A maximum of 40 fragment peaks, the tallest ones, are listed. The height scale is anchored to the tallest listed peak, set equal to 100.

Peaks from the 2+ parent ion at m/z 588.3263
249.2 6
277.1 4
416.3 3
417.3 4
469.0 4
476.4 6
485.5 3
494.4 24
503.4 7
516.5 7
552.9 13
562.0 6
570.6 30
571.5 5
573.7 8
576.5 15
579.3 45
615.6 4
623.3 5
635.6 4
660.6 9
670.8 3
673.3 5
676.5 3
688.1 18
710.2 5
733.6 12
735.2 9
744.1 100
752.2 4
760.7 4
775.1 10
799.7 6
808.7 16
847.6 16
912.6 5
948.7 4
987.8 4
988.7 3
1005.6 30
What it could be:
1. AVGTNGSIMVVK - confident, 99%
Calculated monoisotopic mass: 1174.6380 Da; Mass error: +0.0 ppm; Intensity explained: 35%; Backbone bonds with an ion: 7 of 11; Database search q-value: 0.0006; Observed mass: 1174.638 Da
Matched peaks:
249.2 6 "n/a"
277.1 4 "n/a"
416.3 3 "n/a"
417.3 4 "n/a"
469.0 4 "n/a"
476.4 6 "y4"
485.5 3 "n/a"
494.4 24 "y10-H2O++"
503.4 7 "y10++"
516.5 7 "n/a"
552.9 13 "y11++"
562.0 6 "n/a"
570.6 30 "n/a"
571.5 5 "n/a"
573.7 8 "n/a"
576.5 15 "n/a"
579.3 45 "p-H2O++"
615.6 4 "n/a"
623.3 5 "n/a"
635.6 4 "n/a"
660.6 9 "n/a"
670.8 3 "n/a"
673.3 5 "n/a"
676.5 3 "y6"
688.1 18 "n/a"
710.2 5 "n/a"
733.6 12 "y7"
735.2 9 "n/a"
744.1 100 "n/a"
752.2 4 "n/a"
760.7 4 "n/a"
775.1 10 "n/a"
799.7 6 "n/a"
808.7 16 "n/a"
847.6 16 "y8"
912.6 5 "b10-H2O"
948.7 4 "y9"
987.8 4 "n/a"
988.7 3 "n/a"
1005.6 30 "y10"

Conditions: Biological source: Staphylococcus aureus subsp. aureus str. Newman. Sample details: strain: Newman; material: cells; medium: chemically defined medium without methionine; treatment: methionine addition after methionine deprivation; dose: 10 mM methionine. Peptides were produced with trypsin as the protease. Fragment m/z values are accurate only to about 0.5.